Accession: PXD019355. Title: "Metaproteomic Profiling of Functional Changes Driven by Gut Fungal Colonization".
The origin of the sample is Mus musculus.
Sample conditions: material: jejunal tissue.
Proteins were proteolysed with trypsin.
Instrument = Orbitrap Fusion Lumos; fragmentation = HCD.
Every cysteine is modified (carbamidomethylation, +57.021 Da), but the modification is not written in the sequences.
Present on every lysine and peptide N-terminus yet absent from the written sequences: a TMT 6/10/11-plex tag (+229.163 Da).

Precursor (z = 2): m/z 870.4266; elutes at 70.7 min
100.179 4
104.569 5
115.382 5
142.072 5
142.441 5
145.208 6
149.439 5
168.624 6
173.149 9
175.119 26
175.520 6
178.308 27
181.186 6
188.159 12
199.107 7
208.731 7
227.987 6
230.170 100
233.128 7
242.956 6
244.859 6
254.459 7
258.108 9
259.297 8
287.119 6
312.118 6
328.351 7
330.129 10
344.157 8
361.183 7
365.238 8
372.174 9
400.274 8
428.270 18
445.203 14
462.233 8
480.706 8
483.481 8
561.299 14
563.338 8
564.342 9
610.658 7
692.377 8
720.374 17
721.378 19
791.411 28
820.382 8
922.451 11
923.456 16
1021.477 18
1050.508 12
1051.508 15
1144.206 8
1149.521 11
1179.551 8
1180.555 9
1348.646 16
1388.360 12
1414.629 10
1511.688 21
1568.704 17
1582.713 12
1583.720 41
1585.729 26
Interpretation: PTYEAMQEVTGER (0.99)
Modifications: only the fixed ones
Formula: C71[13C]4H119N18[15N]O26S
Calculated monoisotopic mass: 1738.8399 Da
Matched intensity: 42%
Backbone bonds with an ion: 10 of 12
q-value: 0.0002
Source protein: Sucrase-isomaltase, intestinal (Mgam, A0A571BF69)
Protein positions: 1466-1478
Order taken from the database: P1-T2, G11-E12
Marked peaks: 175.12 -> y1, 361.18 -> y3, 462.23 -> y4, 561.30 -> y5, 1149.52 -> y10, 428.27 -> b2, 720.37 -> b4, 791.41 -> b5, 922.45 -> b6, 1050.51 -> b7, 1179.55 -> b8, 344.16 -> y3-NH3, 445.20 -> y4-NH3, 400.27 -> a2, 563.34 -> a3, 692.38 -> a4, 230.17 -> whole tag, 1051.51 -> b7 isotope, 1180.56 -> b8 isotope